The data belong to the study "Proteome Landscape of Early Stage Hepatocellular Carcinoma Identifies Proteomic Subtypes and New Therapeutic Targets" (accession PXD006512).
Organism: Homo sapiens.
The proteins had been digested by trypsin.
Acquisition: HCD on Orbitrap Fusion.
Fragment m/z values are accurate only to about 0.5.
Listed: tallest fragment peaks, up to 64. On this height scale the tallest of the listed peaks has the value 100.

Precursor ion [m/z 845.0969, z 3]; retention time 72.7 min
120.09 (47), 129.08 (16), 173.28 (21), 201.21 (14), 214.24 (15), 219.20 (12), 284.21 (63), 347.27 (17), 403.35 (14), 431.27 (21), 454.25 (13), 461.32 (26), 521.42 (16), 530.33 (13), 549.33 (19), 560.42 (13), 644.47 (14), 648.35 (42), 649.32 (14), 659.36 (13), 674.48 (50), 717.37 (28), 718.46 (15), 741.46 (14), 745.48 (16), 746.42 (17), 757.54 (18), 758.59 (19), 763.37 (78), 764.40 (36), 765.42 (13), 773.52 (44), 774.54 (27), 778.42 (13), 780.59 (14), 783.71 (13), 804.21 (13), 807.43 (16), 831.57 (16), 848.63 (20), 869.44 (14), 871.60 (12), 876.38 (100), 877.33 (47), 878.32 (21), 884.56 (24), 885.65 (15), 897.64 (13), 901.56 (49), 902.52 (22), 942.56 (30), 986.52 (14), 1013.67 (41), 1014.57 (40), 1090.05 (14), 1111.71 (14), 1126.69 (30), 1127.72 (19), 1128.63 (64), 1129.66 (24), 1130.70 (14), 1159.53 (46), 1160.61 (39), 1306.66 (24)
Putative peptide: PGAC(+57.02)YVDIPADFVNLQVNVNSIK
Match confidence: very strong, 99%
Molecular formula: C113H177N29O35S | Calculated mass: 2532.2683 Da | Mass error: +0.2 ppm | Explained intensity: 55% | Cleavages seen: 14 of 22 | Protein: 2-hydroxyacyl-CoA lyase 1 (HACL1, Q9UJ83) | Species: Homo sapiens | Precursor neutral mass: 2532.269 Da
Identified fragments: 347.27 (y3); 461.32 (y4); 560.42 (y5); 674.48 (y6); 773.52 (y7); 901.56 (y8); 1128.63 (y10); 745.48 (y13²⁺); 549.33 (b5); 648.35 (b6); 763.37 (b7); 876.38 (b8); 1159.53 (b11); 1306.66 (b12); 129.08 (y1-H2O); 884.56 (y8-NH3); 120.09 (immonium F); 649.32 (b6 M+1); 764.40 (b7 M+1); 774.54 (y7 M+1); 877.33 (b8 M+1); 885.65 (y8-NH3 M+1); 902.52 (y8 M+1); 1129.66 (y10 M+1); 1160.61 (b11 M+1)